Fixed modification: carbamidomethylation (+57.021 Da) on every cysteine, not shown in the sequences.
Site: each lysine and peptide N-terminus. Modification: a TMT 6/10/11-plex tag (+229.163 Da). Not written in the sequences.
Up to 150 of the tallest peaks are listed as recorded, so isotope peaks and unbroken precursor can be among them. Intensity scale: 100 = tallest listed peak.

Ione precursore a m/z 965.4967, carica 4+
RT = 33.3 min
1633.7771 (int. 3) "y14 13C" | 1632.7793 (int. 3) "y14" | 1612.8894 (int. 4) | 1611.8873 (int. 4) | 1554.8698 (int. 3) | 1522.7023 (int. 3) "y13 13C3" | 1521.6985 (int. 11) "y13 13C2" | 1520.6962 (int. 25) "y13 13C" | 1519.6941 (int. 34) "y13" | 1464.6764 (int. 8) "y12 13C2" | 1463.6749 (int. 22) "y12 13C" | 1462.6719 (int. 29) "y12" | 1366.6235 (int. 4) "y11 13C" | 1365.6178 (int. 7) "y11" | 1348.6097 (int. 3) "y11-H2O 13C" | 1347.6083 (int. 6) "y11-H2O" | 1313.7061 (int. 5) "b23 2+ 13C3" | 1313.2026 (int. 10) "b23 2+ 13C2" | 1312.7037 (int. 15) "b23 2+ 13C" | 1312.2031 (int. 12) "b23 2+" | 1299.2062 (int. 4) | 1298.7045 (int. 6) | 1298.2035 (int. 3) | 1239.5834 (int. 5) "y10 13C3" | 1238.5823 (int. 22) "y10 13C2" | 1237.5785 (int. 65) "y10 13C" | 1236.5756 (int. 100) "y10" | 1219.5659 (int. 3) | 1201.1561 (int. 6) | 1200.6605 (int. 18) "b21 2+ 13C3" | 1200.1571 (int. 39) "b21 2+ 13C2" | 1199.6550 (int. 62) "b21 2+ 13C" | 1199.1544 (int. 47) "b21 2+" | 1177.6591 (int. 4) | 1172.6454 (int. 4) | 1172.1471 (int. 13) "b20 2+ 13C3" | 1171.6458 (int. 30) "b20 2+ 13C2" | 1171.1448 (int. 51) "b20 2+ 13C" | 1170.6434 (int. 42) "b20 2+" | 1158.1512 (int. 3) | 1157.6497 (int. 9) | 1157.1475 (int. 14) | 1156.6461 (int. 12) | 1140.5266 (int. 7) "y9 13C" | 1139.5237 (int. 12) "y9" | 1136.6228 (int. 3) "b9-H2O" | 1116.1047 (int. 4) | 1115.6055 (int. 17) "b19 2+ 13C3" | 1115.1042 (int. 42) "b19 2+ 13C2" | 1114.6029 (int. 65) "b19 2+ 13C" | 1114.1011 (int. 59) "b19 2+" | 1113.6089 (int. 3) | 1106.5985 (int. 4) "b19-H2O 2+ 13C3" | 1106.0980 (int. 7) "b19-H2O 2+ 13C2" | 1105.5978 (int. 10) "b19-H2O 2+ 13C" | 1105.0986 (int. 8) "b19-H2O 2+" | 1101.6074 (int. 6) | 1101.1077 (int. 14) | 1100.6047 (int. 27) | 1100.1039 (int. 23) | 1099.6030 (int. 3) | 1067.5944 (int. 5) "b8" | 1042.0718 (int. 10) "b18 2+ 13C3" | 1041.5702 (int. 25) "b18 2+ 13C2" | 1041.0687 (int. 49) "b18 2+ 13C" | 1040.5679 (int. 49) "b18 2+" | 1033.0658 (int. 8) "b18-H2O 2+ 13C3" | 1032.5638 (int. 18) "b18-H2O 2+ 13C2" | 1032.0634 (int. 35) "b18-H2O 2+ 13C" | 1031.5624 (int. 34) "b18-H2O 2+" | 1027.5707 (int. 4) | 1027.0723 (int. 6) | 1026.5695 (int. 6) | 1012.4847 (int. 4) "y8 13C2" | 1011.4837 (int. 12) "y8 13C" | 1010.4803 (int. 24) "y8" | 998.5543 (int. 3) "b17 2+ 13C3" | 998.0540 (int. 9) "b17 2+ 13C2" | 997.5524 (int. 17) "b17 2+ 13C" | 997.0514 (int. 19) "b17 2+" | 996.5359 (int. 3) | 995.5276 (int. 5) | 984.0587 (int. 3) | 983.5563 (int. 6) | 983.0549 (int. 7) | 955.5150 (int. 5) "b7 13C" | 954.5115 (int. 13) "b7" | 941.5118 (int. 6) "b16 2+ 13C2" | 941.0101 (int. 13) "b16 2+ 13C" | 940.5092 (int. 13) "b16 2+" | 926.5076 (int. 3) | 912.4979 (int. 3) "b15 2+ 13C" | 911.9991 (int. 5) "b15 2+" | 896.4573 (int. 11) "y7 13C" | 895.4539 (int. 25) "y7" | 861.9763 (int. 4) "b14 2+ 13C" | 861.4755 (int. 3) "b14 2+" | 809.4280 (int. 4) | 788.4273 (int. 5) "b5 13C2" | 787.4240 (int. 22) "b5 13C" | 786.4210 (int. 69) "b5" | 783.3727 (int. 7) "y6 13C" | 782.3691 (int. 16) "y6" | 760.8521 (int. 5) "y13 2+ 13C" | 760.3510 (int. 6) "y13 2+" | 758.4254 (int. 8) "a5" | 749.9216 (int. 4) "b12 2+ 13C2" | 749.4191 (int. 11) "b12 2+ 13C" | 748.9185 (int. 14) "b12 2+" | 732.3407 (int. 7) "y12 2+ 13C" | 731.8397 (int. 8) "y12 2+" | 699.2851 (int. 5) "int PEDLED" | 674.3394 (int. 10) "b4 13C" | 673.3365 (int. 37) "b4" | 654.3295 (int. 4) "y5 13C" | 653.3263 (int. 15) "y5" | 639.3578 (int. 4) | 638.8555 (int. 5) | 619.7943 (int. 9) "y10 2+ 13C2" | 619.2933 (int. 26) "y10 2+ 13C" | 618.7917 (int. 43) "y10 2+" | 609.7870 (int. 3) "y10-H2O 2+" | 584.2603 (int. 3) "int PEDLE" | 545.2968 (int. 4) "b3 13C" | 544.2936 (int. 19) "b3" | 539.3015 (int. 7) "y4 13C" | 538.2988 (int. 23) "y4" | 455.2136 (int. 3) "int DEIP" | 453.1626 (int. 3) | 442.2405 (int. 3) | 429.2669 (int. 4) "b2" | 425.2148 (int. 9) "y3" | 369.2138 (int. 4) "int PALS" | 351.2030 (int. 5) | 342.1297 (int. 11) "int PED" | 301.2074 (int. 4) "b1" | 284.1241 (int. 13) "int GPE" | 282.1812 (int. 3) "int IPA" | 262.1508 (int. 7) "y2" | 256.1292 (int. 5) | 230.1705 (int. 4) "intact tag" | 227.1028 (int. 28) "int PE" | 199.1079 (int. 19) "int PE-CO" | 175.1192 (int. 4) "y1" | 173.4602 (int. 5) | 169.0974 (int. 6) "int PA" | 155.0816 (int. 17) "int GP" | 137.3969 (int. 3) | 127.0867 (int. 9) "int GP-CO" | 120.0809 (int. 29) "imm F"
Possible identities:
1. AQDEIPALSVSRPQTGLSFLGPEPEDLEDLYSR (confidence 99%)
Chemical formula: C167[13C]4H269N42[15N]O58; Calculated monoisotopic mass: 3857.9526 Da; Precursor error: +1.3 ppm; Share of listed intensity explained: 89%; Bonds covered: 27 of 32; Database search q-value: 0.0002; Protein: 26S proteasome regulatory subunit 6B (PSMC4, P43686); Organism: Homo sapiens

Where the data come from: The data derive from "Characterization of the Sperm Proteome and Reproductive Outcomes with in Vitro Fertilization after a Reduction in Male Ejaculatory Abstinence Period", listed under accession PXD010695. The biological source of the sample is Homo sapiens. The sample: material: sperm from semen; clinical group: normal. The protein sample was treated with trypsin for digestion. Spectra were recorded on Orbitrap Fusion using HCD fragmentation.